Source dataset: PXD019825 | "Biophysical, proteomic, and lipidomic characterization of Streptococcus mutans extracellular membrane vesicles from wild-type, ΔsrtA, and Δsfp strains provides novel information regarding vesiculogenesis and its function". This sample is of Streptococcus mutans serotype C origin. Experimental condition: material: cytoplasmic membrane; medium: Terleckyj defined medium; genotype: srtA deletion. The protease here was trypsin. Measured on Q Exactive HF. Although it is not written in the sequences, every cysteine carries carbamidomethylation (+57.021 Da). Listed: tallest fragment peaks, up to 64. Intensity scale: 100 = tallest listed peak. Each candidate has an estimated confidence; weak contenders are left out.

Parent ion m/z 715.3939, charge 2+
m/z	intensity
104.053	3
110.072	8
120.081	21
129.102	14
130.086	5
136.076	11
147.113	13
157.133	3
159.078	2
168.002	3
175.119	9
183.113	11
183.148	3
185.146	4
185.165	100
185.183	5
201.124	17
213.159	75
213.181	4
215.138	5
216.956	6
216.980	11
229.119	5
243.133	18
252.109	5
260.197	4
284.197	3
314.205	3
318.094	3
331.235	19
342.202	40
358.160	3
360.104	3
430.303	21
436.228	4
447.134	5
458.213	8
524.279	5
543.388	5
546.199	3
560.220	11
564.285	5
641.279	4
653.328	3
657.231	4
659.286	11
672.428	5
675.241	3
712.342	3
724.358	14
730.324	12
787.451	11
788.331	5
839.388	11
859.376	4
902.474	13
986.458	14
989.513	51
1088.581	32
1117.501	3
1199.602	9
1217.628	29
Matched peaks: y1 147.113 | y2 260.197 | y3 331.235 | y4 430.303 | y5 543.388 | y6 672.428 | y7 787.451 | y8 902.474 | y9 989.513 | y10 1088.581 | y11 1217.628 | b2 213.159 | b3 342.202 | y1-H2O 129.102 | y1-NH3 130.086 | y11-H2O 1199.602 | a2 185.165 | a3 314.205 | internal EV-CO 201.124 | internal LE-CO 215.138 | internal EV 229.119 | internal LE 243.133 | internal IVA 284.197 | internal SDD 318.094 | internal DEI 358.160 | internal DDE 360.104 | internal SDDE 447.134
Sequence: VLEVSDDEIVAIK, very high
Modified residues: none
Precursor mass error: +1.4 ppm
Explained intensity: 68%
Backbone bonds with an ion: 11 of 12
Order taken from the database: V1-L2
Likely also present: HNLAQFNNSMFDAESVYR (3+), giving y1 175.119 | b2 252.109 | b4 436.228 | y4 524.279 | b5 564.285 | y5 653.328 | y6 724.358 | y7 839.388 | y8 986.458 | y9 1117.501